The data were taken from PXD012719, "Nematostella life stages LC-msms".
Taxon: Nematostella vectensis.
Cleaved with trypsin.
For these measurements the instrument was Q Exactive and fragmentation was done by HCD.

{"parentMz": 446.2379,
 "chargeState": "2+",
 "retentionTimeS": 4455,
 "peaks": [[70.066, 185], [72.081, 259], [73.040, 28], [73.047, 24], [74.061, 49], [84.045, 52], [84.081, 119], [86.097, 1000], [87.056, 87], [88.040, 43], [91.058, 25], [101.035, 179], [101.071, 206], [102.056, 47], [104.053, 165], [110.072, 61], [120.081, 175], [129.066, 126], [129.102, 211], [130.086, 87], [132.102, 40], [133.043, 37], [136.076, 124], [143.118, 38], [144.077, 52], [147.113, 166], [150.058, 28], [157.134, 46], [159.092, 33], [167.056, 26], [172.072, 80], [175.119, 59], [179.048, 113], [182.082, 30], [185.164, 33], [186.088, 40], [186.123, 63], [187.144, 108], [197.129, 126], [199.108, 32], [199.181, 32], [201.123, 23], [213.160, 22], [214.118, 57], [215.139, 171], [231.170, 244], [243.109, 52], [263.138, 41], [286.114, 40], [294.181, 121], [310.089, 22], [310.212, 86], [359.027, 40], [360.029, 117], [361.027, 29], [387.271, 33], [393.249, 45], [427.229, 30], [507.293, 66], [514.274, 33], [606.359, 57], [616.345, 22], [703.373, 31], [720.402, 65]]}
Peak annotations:
* 147.113 = y1
* 294.181 = y2
* 393.249 = y3
* 507.293 = y4
* 606.359 = y5
* 720.402 = y6
* 101.035 = b1
* 172.072 = b2
* 286.114 = b3
* 129.102 = y1-H2O
* 130.086 = y1-NH3
* 703.373 = y6-NH3
* 73.040 = a1
* 144.077 = a2
* 427.229 = NVNV internal
* 72.081 = imm. V
* 84.081 = imm. K-NH3
* 87.056 = imm. N
* 120.081 = imm. F
Peptide call: [Carbamyl]-GANVNVFK
Confidence: 85%
Competing matches: something else 15%
Elemental formula: C39H62N12O12; Precursor error: +0.3 ppm; Explained intensity: 32%; Bonds covered: 7 of 7; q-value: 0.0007; Protein: Uncharacterized protein (NEMVEDRAFT_v1g200105, A7RPE6); Organism: Nematostella vectensis; Neutral mass: 890.461 Da